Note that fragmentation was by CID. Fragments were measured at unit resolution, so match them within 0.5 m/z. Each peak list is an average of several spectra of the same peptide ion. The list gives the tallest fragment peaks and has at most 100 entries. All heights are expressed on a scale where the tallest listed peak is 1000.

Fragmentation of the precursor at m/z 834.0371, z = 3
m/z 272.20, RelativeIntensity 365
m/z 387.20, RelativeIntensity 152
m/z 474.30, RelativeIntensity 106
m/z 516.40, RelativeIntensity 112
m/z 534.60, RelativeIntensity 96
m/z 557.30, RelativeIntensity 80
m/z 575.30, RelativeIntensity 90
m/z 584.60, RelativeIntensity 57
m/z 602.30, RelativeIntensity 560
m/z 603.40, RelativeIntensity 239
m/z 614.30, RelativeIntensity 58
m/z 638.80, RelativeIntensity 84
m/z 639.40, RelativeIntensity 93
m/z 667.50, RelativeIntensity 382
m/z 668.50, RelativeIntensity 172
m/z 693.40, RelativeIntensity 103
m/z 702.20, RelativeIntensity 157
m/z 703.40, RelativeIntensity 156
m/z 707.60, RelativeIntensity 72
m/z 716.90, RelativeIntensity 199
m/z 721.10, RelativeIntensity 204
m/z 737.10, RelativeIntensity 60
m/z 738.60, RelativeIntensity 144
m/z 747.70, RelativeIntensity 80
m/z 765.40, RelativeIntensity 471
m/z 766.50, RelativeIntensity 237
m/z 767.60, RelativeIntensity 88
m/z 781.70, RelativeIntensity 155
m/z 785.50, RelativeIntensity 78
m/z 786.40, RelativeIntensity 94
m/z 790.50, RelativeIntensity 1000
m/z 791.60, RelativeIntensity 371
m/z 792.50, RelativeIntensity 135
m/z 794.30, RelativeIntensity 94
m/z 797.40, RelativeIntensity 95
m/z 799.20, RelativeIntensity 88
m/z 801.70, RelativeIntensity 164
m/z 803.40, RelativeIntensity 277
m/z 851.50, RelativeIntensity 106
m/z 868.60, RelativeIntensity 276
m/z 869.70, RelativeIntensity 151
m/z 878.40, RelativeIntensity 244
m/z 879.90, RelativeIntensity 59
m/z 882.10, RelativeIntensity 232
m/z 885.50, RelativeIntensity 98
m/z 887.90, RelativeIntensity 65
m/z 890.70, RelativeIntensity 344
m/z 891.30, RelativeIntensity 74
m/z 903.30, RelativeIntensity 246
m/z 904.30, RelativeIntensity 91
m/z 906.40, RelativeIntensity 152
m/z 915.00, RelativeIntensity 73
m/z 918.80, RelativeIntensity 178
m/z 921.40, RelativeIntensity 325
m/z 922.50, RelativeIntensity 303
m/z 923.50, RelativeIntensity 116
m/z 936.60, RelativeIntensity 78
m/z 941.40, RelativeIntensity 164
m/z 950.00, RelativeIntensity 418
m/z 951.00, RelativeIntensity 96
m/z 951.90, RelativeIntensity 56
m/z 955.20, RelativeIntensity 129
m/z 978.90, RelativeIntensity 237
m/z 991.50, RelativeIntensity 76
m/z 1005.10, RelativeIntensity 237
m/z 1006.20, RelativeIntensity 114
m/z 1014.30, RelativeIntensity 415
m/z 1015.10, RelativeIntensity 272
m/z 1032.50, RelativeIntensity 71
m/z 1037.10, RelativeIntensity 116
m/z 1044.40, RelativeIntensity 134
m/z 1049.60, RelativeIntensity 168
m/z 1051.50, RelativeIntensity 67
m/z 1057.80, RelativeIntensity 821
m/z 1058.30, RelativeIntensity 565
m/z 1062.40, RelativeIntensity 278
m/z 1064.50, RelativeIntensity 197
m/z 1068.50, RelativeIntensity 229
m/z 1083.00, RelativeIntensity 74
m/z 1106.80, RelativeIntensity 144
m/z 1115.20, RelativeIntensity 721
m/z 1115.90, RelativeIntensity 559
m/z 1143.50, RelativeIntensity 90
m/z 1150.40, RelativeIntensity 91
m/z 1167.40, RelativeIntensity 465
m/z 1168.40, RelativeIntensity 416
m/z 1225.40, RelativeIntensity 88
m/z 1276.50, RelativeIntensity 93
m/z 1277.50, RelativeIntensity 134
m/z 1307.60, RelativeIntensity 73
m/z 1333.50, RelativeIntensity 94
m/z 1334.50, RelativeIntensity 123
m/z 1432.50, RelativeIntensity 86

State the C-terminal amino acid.
R, arginine.

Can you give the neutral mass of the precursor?
That works out to 2499.089 Da: (m/z − 1.00728) × 3.

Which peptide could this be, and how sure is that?
EAM[Oxidation]GSTQSIM[Oxidation]VGPDGELYGASDPR (prob. 99%)

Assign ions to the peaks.
- y2, 272.20
- y3, 387.20
- y4, 474.30
- y6, 602.30
- y6 M+1, 603.40
- y12++, 638.80
- y13++, 667.50
- y14++, 716.90
- y7, 765.40
- y7 M+1, 766.50
- y15++, 790.50
- b17++, 868.60
- y8, 878.40
- y17++, 890.70
- b9, 921.40
- b18++, 950.00
- b19++, 978.90
- y19++ or b20-H2O++, 1005.10
- b20++, 1014.30
- b10-NH3, 1051.50
- b21++, 1057.80
- y10, 1064.50
- b22++, 1115.20
- y22++ or b11-NH3, 1150.40
- b11, 1167.40
- b11 M+1, 1168.40
- y12, 1276.50
- y13, 1333.50